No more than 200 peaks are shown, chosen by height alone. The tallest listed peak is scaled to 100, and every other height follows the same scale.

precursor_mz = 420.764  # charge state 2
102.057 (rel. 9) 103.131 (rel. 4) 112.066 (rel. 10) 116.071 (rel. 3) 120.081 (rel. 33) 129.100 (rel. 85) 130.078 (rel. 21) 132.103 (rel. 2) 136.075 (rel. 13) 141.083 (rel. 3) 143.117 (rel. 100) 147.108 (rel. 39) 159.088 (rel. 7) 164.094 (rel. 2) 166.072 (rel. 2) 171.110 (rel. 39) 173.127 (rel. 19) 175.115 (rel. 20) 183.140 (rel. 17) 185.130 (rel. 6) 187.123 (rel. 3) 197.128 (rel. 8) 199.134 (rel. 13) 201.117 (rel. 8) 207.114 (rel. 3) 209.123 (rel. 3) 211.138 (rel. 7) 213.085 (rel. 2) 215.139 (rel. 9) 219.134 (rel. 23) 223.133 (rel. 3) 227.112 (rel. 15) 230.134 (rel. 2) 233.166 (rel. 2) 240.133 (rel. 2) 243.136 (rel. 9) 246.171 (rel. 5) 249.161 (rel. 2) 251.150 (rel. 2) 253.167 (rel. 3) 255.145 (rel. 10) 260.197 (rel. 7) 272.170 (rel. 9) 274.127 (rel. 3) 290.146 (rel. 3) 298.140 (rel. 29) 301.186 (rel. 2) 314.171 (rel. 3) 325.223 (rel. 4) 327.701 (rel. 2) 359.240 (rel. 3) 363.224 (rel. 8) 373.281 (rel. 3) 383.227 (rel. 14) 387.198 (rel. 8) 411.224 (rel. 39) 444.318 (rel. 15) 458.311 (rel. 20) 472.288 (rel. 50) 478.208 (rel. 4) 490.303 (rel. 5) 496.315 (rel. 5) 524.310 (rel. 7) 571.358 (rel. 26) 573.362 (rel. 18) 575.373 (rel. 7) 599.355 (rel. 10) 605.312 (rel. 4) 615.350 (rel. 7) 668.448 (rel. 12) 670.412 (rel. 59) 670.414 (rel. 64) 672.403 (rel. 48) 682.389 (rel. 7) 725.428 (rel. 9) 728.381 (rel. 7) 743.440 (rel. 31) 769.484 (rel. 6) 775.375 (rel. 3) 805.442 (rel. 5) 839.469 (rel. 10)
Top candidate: AVPEALIK (confidence 0.99)
Chemical formula: C39H69N9O11 | Calculated monoisotopic mass: 839.5117 Da | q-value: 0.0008 | Order taken from the database: I7-K8
Identified fragments: 260.197 is y_2, 373.281 is y_3, 444.318 is y_4, 573.362 is y_5, 670.414 is y_6, 769.484 is y_7, 171.110 is b_2, 143.117 is a_2, 298.140 is internal PEA, 314.171 is internal EAL, 411.224 is internal PEAL, 524.310 is internal PEALI, 102.057 is Imm-E

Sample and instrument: Protease used: trypsin.